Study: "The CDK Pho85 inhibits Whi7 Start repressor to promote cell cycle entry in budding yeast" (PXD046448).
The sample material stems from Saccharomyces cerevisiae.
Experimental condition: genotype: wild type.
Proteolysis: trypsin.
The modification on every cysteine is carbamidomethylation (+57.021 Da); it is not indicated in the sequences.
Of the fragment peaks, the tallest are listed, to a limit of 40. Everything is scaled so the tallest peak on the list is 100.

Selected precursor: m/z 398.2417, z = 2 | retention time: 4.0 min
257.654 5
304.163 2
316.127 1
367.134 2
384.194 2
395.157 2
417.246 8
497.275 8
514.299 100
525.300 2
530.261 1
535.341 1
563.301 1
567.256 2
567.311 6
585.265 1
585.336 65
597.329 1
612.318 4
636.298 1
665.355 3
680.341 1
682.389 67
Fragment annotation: {"304.163": "y2", "417.246": "y3", "514.299": "y4", "257.654": "y4(2+)", "585.336": "y5", "682.389": "y6", "497.275": "y4-17"}
Matches: {"LPAPIER": "99%"}
Chemical formula: C36H62N10O10; Theoretical neutral mass: 794.4650 Da; Matched intensity: 89%; Cleavages seen: 5 of 6; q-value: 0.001